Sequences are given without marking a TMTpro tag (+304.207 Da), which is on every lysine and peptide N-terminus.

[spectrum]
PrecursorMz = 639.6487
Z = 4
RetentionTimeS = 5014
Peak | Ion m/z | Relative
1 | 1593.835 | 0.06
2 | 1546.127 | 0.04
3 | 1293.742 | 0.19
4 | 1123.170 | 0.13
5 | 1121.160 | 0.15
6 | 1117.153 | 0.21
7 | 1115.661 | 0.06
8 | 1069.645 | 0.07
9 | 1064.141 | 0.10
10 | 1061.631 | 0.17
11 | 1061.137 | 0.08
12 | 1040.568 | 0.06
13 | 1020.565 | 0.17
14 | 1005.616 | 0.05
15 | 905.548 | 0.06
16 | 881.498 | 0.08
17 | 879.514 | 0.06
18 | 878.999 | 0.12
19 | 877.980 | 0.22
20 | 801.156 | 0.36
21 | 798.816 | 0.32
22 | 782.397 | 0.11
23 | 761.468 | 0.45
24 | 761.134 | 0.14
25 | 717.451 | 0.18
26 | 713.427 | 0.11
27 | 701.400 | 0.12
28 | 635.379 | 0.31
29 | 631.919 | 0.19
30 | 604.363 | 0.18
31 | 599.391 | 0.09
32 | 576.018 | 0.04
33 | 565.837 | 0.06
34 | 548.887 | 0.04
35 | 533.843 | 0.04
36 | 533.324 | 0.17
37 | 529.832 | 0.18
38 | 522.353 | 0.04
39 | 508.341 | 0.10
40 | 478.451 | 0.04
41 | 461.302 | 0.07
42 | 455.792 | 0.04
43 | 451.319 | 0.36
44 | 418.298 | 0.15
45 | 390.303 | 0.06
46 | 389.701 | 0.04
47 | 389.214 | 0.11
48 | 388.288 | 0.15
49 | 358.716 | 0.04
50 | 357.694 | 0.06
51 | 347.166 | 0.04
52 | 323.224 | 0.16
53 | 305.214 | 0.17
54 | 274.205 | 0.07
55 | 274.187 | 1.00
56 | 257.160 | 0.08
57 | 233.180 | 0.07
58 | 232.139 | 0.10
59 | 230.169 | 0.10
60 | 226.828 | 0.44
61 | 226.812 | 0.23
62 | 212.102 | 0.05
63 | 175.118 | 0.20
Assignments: 175.118 is y1, 257.160 is y2-NH3, 274.187 is y2, 305.214 is whole tag, 389.214 is y3, 390.303 is a1, 418.298 is b1, 533.324 is b2, 576.018 is y9+++, 604.363 is b3, 631.919 is b6++, 713.427 is y13+++, 717.451 is b4, 761.468 is b12+++, 1020.565 is int(PFKLDD), 1061.137 is y13-NH3++, 1061.631 is y13-NH3++ M+1, 1069.645 is y13++, 1293.742 is y8
Sequence: IDAIIKPFKLDDVR [99%]
Chemical formula: C100[13C]21H202N22[15N]6O30
Error: -0.4 ppm
Observed mass: 2554.566 Da

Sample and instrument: Proteolysis was carried out with trypsin. MS/MS acquired on Orbitrap Fusion Lumos.